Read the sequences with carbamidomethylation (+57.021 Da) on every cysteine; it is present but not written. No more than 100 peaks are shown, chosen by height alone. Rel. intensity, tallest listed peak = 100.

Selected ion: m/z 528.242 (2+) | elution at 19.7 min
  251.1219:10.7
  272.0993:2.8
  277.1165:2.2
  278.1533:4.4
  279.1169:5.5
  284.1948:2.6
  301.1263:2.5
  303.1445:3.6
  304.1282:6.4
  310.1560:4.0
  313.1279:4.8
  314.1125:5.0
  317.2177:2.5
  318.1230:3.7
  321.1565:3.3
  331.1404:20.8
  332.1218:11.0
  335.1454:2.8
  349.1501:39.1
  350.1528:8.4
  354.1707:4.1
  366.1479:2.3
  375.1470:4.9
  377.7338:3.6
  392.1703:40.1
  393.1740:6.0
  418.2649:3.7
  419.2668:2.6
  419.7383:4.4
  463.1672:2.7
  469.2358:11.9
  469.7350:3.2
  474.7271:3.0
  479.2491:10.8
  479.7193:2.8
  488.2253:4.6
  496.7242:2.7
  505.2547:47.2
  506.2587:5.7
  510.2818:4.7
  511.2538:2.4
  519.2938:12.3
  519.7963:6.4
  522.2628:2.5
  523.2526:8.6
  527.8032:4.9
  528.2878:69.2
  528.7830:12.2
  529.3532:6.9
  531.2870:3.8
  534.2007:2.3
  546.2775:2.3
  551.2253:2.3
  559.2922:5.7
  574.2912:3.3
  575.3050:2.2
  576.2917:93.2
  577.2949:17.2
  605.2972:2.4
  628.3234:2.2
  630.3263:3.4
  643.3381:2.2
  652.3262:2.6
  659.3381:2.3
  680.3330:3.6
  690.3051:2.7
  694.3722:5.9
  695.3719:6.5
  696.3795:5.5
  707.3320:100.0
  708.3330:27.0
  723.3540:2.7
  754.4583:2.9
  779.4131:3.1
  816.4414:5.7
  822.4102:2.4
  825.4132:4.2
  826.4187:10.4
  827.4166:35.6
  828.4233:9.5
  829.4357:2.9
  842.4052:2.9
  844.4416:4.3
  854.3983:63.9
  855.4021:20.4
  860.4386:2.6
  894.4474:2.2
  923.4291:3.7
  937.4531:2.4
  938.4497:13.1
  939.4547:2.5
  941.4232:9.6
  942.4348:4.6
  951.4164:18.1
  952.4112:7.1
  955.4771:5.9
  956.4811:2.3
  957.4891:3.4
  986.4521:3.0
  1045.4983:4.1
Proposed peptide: NSFMALGCR
Conf.: very high
Modified residues: only the fixed ones
Theoretical neutral mass: 1054.4688 Da
Share of listed intensity explained: 57%
Bond coverage: 7 of 8
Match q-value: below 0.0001
Precursor neutral mass: 1054.469 Da
Order not fixed by the main ion series: C8-R9
Fragment ions: internal FM-CO = 251.1219, internal FM = 279.1169, y2-NH3 = 318.1230, a3 = 321.1565, b3-H2O = 331.1404, b3-NH3 = 332.1218, y2 = 335.1454, b3 = 349.1501, internal FMA = 350.1528, y6 2+ = 354.1707, internal SFM = 366.1479, y3-NH3 = 375.1470, y3 = 392.1703, y3 isotope = 393.1740, b4-NH3 = 463.1672, y4-NH3 = 488.2253, y4 = 505.2547, y4 isotope = 506.2587, b5-NH3 = 534.2007, b5 = 551.2253, y5 = 576.2917, y5 isotope = 577.2949, y6-NH3 = 690.3051, y6 = 707.3320, y6 isotope = 708.3330, y7 = 854.3983, y7 isotope = 855.4021, y8-H2O = 923.4291, y8 = 941.4232, y8 isotope = 942.4348
Likely interfering peptide: VQMFETGIK [z=2] - y3 = 317.2177, y4 = 418.2649, y6 = 694.3722, y7 = 825.4132

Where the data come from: The sample originates from Myxococcus xanthus. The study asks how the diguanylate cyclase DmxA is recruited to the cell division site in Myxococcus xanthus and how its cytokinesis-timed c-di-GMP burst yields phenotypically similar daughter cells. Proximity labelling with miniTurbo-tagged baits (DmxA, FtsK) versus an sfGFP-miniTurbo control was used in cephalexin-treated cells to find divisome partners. Conditions of this sample: material: cells; treatment: biotin 100 µM and cephalexin 35 µg/ml; time: 4 h; medium: 1% CTT liquid medium; extract: streptavidin enrichment of biotinylated proteins, on-bead tryptic digest. Proteins were subjected to digestion with trypsin. Which instrument and fragmentation? Orbitrap Exploris 480 and HCD.